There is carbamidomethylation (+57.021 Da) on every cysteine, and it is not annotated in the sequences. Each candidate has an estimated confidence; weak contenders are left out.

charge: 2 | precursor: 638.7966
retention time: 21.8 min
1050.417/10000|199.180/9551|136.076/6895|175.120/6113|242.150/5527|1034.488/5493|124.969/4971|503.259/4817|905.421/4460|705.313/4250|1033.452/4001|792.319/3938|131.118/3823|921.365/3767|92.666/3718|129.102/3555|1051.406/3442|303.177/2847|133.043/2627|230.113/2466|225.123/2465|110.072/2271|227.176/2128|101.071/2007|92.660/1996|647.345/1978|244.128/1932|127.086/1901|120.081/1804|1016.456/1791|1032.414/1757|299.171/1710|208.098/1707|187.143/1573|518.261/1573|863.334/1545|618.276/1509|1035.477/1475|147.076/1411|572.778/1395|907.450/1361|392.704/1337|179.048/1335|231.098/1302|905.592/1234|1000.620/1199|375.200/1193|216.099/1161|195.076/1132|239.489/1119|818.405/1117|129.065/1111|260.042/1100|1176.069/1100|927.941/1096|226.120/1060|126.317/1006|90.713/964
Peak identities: y1 = 175.120, y3 = 375.200, y4 = 503.259, y8 = 1050.417, b2 = 227.176, y8-H2O = 1032.414, a2 = 199.180, imm Q = 101.071, imm C(cam) = 133.043
Best hit: LIEECEQAER, probability 99%
Modified residues: only the fixed ones; Molecular formula: C51H85N15O21S; Monoisotopic mass: 1275.5765 Da; Precursor mass error: +1.7 ppm; Share of listed intensity explained: 26%; From protein: ERO1-like protein alpha (ERO1A, Q96HE7); Residues: 127-136; Precursor neutral mass: 1275.579 Da; Peptide ends: one end was not made by the enzyme; Residues the ladder does not order: E3-E6, A8-E9

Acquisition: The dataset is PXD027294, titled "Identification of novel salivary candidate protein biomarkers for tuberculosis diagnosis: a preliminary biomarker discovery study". Sample organism: Homo sapiens. Conditions of this sample: material: saliva. Enzyme used for proteolysis: trypsin. The fragmentation method was HCD, and the measurements were made on Q Exactive.